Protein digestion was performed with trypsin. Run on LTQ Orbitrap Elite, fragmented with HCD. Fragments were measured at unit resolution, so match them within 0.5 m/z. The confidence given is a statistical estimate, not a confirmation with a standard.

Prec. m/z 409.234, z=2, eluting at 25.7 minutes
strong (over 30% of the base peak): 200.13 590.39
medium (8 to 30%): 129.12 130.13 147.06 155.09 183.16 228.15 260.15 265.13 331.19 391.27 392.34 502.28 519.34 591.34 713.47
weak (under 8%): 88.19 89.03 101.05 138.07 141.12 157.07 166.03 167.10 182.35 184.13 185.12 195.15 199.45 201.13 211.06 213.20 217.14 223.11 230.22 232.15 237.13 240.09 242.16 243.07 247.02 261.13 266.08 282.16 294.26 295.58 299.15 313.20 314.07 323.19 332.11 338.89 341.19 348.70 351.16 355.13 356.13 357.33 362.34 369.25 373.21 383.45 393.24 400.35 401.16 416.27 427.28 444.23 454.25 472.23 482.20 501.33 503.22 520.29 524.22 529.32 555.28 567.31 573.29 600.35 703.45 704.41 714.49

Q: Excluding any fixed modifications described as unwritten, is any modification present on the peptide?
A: No reportable modification.

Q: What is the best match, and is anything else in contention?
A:
* NLAQMLK | near certain, 99%

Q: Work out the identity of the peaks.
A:
129.12,y1-H2O
147.06,y1
200.13,a2
228.15,b2
242.16,y2-H2O
260.15,y2 or y4²⁺
299.15,b3
373.21,y3-H2O
391.27,y3
501.33,y4-H2O
502.28,y4-NH3
503.22,y4-NH3 iso1
519.34,y4
520.29,y4 iso1
590.39,y5
591.34,y5 iso1
703.45,y6
704.41,y6 iso1

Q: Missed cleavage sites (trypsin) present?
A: It has none.

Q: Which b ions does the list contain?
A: b2 and b3.

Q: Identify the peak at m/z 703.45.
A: The peak at m/z 703.45 is the ion y6, which here means the last 6 residues (LAQMLK), charge 1+.